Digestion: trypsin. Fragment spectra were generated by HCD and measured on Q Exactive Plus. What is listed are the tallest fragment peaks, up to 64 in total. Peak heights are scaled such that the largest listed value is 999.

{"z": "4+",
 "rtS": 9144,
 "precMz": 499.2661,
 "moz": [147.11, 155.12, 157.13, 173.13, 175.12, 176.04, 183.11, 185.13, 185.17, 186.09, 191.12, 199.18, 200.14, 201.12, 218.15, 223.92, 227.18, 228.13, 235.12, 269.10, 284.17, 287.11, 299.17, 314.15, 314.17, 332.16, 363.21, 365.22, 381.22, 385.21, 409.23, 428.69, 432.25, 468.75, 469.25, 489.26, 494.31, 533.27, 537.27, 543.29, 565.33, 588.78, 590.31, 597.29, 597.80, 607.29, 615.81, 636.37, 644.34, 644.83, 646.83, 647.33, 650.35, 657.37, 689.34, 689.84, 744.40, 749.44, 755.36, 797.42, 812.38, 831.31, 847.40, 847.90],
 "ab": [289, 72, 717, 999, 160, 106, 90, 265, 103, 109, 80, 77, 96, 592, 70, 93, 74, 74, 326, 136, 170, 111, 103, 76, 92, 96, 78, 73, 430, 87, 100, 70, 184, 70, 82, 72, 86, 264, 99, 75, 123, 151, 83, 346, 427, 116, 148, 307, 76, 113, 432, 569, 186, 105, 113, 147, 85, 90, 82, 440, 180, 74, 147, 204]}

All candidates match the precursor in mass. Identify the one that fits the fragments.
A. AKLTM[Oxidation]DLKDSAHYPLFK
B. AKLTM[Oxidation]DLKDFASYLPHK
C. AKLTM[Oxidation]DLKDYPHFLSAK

Option B.

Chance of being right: 99%
Labelled peaks:
y3: 381.22
y1: 147.11
y2: 284.17
y5: 657.37
b2: 200.14
b2-NH3: 183.11
y4: 494.31
y6: 744.40
b10++: 590.31
y3++: 191.12
y3-H2O: 363.21